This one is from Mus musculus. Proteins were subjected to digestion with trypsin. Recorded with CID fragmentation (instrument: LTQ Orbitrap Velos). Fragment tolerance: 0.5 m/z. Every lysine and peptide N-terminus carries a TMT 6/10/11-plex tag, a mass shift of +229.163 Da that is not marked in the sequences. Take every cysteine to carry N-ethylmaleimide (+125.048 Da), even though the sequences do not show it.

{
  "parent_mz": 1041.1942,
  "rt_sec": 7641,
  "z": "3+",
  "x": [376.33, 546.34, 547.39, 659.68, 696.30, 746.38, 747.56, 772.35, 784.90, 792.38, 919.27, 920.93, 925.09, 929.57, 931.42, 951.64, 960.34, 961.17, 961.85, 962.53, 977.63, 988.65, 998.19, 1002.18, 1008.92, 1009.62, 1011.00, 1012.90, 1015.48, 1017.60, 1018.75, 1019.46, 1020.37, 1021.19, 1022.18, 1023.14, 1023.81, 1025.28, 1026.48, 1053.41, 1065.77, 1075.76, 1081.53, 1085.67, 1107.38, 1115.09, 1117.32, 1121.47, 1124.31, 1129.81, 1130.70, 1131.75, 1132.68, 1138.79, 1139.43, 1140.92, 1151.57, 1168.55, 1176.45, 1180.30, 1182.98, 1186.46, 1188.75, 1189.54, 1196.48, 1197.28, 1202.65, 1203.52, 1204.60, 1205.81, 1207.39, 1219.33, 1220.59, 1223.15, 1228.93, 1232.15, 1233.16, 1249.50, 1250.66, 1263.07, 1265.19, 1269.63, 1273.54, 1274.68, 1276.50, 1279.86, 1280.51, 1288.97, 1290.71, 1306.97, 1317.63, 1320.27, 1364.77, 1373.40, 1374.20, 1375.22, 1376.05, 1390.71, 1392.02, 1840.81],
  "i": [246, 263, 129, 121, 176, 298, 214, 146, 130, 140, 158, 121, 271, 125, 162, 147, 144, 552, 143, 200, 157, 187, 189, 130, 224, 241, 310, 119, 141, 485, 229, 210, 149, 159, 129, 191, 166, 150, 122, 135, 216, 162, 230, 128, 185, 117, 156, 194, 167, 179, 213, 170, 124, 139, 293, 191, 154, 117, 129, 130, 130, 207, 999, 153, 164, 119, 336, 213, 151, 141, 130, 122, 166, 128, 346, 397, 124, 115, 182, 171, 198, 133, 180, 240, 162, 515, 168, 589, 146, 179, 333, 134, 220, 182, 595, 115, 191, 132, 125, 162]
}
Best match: AHEPTYFTVDCTEAGQGDVSIGIK
P(correct): 99%
Other possibilities: -
Calculated mass: 3120.5480 Da; Precursor mass error: +4.1 ppm; Explained intensity: 29%; Cleavages seen: 11 of 23; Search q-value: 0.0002; From protein: Filamin-A (Flna, Q8BTM8); Taxon: Mus musculus; Order not shown by the fragments: A1-T8, V9-D10, C11-E13, G15-Q16, G22-I23
Interpreted peaks:
376.33,y1
546.34,y3
746.38,y5
1017.60,y8
1202.65,y10
1176.45,b8
1390.71,b10
925.09,b13 2+
960.34,b14 2+
1053.41,b16 2+
1081.53,b17 2+
1139.43,b18 2+
1188.75,b19 2+
1232.15,b20 2+
1288.97,b21 2+
1223.15,b20-H2O 2+
1364.77,b23-H2O 2+
547.39,y3 13C
1018.75,y8 13C
1203.52,y10 13C